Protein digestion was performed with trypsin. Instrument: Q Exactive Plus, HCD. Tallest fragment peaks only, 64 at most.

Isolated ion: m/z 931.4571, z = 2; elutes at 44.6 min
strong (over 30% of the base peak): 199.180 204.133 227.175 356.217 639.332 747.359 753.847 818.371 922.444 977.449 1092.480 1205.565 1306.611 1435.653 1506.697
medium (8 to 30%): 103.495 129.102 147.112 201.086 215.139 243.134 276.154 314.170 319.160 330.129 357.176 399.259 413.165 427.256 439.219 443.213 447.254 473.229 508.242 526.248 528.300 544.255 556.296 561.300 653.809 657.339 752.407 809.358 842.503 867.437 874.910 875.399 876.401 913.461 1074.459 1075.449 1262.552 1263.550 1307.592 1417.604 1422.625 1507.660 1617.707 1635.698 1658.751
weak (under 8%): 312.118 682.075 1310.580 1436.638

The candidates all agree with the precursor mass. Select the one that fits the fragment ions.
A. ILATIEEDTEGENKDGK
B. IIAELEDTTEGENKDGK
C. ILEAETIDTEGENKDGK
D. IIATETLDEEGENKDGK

Best fit: C
The number of matched b and y ions is 14 for A, 14 for B, 23 for C and 13 for D.

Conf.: confident
Annotated peaks: 129.102 (y1-H2O), 147.112 (y1), 199.180 (a2), 201.086 (int. EA), 204.133 (y2), 215.139 (int. TI), 227.175 (b2), 243.134 (int. LE), 312.118 (int. EAE-H2O), 314.170 (int. LEA), 319.160 (y3), 330.129 (int. EAE), 356.217 (b3), 399.259 (a4), 427.256 (b4), 443.213 (int. LEAE), 447.254 (y4), 528.300 (a5), 556.296 (b5), 561.300 (y5), 639.332 (b6-H2O), 653.809 (y12^2), 657.339 (b6), 747.359 (y7), 752.407 (b7-H2O), 753.847 (y14^2), 809.358 (y15-H2O^2), 818.371 (y15^2), 867.437 (b8-H2O), 874.910 (y16^2), 876.401 (y8), 922.444 (p-H2O^2), 977.449 (y9), 1074.459 (y10-H2O), 1075.449 (y10-NH3), 1092.480 (y10), 1205.565 (y11), 1306.611 (y12), 1435.653 (y13), 1506.697 (y14), 1617.707 (y15-H2O), 1658.751 (b15)